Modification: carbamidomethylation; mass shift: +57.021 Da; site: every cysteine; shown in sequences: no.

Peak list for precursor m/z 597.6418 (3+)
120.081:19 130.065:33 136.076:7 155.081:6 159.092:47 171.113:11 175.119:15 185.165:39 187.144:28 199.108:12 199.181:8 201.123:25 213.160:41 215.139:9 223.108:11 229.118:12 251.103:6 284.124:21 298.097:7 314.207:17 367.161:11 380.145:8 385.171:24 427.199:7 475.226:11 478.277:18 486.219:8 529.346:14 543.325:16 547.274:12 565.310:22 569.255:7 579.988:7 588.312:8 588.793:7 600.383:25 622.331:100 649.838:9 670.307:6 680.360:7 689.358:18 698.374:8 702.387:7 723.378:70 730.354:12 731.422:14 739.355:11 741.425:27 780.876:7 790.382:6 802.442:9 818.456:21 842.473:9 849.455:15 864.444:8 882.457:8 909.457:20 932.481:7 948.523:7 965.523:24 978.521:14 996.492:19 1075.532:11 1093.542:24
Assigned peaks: 175.12 = y1 +R, 478.28 = y4 +GFV, 565.31 = y5 +S, 622.33 = y6 +G, 723.38 = y7 +T, 909.46 = y8 +W, 996.49 = y9 +S, 1093.54 = y10 +P, 547.27 = y10 2+, 739.36 = y14 2+, 213.16 = b2 +LV, 314.21 = b3 +T, 698.37 = b7, 882.46 = b9 +PS, 1075.53 = y10-H2O, 588.79 = y11-H2O 2+, 730.35 = y14-H2O 2+, 780.88 = y15-H2O 2+, 680.36 = b7-H2O, 864.44 = b9-H2O, 185.17 = a2, 155.08 = internal PG, 171.11 = internal TP-CO, 199.11 = internal TP, 201.12 = internal VT, 284.12 = internal PGE, 385.17 = internal TPGE, 569.26 = internal PGETPS, 120.08 = immonium F, 159.09 = immonium W
Hits:
- LVTPGETPSWTGSGFVR, probability 99%
PTMs: none
Matched intensity: 60%
Backbone bonds with an ion: 10 of 16
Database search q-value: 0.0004
Source protein: Laminin subunit beta-2 (LAMB2, P55268)
Residues: 585-601
Precursor neutral mass: 1789.904 Da
Residues whose order the peaks leave open: L1-V2, P4-T7, G14-V16

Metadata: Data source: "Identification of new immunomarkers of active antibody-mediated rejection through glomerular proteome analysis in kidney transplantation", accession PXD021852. The sample was taken from Homo sapiens. The sample was digested using trypsin. Measurements were performed with Orbitrap Fusion Lumos as the instrument.